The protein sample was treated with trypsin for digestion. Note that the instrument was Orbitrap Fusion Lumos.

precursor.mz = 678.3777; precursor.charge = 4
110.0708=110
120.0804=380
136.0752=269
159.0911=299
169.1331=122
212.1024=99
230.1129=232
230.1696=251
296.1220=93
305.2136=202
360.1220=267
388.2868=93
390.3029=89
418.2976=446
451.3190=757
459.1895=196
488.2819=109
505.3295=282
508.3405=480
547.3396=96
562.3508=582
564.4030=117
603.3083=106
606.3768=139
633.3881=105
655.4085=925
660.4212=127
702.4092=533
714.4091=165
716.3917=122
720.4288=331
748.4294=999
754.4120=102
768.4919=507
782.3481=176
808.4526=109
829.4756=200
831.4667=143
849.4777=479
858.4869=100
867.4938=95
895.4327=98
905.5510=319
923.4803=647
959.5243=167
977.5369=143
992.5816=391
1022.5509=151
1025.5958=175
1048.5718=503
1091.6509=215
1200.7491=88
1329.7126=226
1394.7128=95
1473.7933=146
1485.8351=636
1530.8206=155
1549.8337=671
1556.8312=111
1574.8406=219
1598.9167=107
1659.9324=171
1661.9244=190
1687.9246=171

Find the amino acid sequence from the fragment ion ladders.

Precursor: m/z 678.3777; charge: 4+; neutral mass: 2709.482 Da.

Take water plus a proton (19.018) as the start and read the y series from the C-terminus:
y1 451.3190: +432.3012 = K(+304.21)
y2 508.3405: +57.0215 = G
y3 655.4085: +147.0680 = F
y4 768.4919: +113.0834 = L/I
y5 905.5510: +137.0591 = H
y6 992.5816: +87.0306 = S
y7 1091.6509: +99.0693 = V
y ion 1549.8337: +458.1828 = a gap that this step does not resolve
From the end of the y ladder to the whole peptide (MH+): 1160.66 = a gap that this step does not resolve

The b series is read from the N-terminus and starts from a proton (1.007):
b1 418.2976: +417.2903 = L/I with the terminal +304.21
b2 505.3295: +87.0319 = S
b3 562.3508: +57.0213 = G
b4 748.4294: +186.0786 = W
b5 849.4777: +101.0483 = T
b6 977.5369: +128.0592 = Q
b7 1048.5718: +71.0349 = A

b 1048.5718 plus y 1549.8337 differs from the neutral mass plus two protons by 113.09 = L/I

Sequence with mass gaps: (tmtpro)-LSGWTQAL<458.1828>VSHLFGK(tmtpro). L stands for leucine or isoleucine, which have the same mass.

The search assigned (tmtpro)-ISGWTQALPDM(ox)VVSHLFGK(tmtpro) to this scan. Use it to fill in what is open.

458.1828 = PDM(ox)V (calculated 458.184)
Calculated mass 2709.481 Da; observed 2709.482 Da.

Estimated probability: 99%
Annotated peaks: 451.3190 -> y1 | 508.3405 -> y2 | 655.4085 -> y3 | 768.4919 -> y4 | 905.5510 -> y5 | 992.5816 -> y6 | 1091.6509 -> y7 | 1549.8337 -> y11 | 418.2976 -> b1 | 505.3295 -> b2 | 562.3508 -> b3 | 748.4294 -> b4 | 849.4777 -> b5 | 977.5369 -> b6 | 1048.5718 -> b7 | 488.2819 -> y6-NH3^2 | 1485.8351 -> y11-CH4SO | 1598.9167 -> y12-CH4SO | 831.4667 -> b5-H2O | 959.5243 -> b6-H2O | 390.3029 -> a1 | 212.1024 -> TQ-H2O internal | 230.1129 -> TQ internal | 360.1220 -> PDM(ox) internal | 459.1895 -> PDM(ox)V internal | 110.0708 -> imm. H | 120.0804 -> imm. F | 159.0911 -> imm. W | 305.2136 -> cleaved tag